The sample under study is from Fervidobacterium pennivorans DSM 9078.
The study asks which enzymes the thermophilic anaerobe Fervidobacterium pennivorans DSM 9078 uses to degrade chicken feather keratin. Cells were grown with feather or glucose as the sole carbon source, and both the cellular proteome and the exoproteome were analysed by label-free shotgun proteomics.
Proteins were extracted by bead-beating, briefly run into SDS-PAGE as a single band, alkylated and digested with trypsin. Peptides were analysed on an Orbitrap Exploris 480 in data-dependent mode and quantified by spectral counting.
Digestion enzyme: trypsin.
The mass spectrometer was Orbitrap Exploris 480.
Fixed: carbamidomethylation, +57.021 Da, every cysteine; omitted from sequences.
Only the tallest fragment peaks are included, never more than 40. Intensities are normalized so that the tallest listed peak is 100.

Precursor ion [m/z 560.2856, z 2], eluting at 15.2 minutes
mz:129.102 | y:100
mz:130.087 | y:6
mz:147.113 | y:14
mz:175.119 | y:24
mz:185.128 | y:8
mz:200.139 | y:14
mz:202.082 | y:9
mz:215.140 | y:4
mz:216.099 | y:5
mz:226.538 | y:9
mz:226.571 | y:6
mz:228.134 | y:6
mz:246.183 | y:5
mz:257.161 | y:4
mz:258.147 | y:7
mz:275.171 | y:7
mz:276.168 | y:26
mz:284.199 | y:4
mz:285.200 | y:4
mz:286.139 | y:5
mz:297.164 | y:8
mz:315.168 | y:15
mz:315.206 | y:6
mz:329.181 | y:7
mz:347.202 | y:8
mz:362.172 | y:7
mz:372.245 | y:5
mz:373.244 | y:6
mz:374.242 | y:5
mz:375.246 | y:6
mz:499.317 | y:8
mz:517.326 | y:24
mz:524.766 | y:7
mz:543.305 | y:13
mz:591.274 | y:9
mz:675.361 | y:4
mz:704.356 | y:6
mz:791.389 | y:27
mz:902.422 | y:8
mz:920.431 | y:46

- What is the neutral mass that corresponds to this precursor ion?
  1118.557 Da [(m/z − 1.00728) × 2].

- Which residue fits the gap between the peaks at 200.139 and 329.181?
  It works out to 129.042, which fits glutamate (E) (residue mass 129.043).

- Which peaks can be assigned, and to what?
  y1 +R = 175.119, y3 +TA = 347.202, y5 +ED = 591.274, y6 +I = 704.356, y7 +S = 791.389, y8 +E = 920.431, y9++ +K = 524.766, b2 +AK = 200.139, b3 +E = 329.181, y8-H2O = 902.422

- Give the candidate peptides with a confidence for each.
  AKESIEDTAR (confidence 0.99)